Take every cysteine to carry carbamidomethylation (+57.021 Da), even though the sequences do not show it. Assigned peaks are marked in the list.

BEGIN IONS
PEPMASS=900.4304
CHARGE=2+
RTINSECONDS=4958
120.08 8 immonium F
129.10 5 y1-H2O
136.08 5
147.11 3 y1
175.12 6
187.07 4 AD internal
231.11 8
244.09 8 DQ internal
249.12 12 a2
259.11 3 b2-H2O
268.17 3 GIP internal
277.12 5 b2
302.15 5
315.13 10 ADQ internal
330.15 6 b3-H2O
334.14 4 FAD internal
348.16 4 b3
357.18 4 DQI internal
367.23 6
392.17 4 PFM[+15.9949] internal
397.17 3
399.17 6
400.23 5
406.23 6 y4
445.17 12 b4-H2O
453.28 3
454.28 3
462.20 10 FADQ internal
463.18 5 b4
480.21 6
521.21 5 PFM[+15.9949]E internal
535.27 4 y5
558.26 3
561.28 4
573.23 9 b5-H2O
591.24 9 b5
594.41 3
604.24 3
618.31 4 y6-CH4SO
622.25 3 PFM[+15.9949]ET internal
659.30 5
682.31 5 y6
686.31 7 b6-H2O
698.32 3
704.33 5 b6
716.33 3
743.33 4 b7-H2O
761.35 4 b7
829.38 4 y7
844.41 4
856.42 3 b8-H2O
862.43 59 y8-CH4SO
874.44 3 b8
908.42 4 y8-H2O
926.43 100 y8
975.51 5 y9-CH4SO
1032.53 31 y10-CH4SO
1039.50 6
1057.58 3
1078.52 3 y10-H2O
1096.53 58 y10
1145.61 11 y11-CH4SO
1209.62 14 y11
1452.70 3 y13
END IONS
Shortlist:
1. EFADQIGIPFM[+15.9949]ETSAK, 99%
Elemental formula: C80H122N18O27S; Calculated monoisotopic mass: 1798.8448 Da; Intensity explained: 84%; Cleavages seen: 12 of 15; Protein's organism: Pisum sativum; Residues whose order the peaks leave open: E1-F2, T13-A15

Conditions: Organism of origin: Lathyrus oleraceus. Sample details: material: chloroplast membrane fraction; extract: sucrose gradient membrane fraction, in-gel tryptic digest. The enzyme used for digestion was trypsin. Source instrument: Orbitrap Eclipse.